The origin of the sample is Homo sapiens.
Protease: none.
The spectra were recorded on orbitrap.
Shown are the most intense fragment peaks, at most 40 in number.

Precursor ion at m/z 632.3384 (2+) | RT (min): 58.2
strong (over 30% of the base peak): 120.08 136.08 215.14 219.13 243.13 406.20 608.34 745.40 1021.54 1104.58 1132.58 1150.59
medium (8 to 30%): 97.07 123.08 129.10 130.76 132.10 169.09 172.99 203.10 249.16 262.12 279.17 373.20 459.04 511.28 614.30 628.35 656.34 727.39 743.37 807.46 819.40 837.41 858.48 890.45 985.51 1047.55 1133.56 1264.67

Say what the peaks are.
243.13 = b2, 745.40 = y6, 215.14 = a2, 1150.59 = y9, 406.20 = b3, 1104.58 = a9, 120.08 = imm(F), 1021.54 = y8, 136.08 = imm(Y), 1132.58 = b9, 608.34 = y5, 858.48 = y7, 511.28 = y8^2+, 985.51 = b8, 279.17 = y2, 132.10 = y1, 727.39 = y6-18, 373.20 = y6^2+, 656.34 = b5, 262.12 = NF internal, 743.37 = b6, 1133.56 = y9-17, 628.35 = a5

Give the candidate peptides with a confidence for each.
IEYIHSKNFI (very high)

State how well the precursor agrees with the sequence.
From the calculated m/z, 632.3402, an error of -2.9 ppm follows.

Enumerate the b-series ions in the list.
b2, b3, b5, b6, b8 and b9.

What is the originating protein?
Casein kinase I isoform delta (CSNK1D, P48730), residues 116 to 125; the same sequence is also encoded elsewhere (other genes: 1).